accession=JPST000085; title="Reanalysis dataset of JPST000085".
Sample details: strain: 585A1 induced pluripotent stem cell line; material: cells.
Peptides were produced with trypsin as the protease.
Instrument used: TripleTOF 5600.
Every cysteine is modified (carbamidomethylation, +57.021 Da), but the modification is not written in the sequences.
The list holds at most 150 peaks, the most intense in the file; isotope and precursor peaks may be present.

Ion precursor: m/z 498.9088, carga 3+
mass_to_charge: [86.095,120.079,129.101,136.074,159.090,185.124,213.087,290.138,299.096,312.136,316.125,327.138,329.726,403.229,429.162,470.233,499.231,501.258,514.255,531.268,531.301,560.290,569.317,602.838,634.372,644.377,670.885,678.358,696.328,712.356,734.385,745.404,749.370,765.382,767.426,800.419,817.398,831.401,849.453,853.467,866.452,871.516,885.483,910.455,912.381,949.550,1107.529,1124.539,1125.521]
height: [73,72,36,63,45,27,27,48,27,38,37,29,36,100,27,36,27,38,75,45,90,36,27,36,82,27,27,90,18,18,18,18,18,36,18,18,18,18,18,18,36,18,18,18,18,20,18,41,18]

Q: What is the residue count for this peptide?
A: It has 12 residues.

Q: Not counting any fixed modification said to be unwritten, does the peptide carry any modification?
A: No.

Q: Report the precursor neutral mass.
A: Mass (neutral) 1493.705 Da, computed as (m/z − 1.00728) × 3.

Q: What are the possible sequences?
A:
#1 ALWEETSFQLDR [99%]

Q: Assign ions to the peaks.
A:
86.095 → L/I immonium
120.079 → F immonium
159.090 → W immonium
403.229 → y3
514.255 → y4-NH3
531.301 → y4
678.358 → y5
712.356 → y11++
765.382 → y6
866.452 → y7
1124.539 → y9

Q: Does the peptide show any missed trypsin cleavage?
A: Zero missed sites.

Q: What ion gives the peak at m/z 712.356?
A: m/z 712.356 is identified as y11++, representing the last 11 residues (LWEETSFQLDR), charge 2+.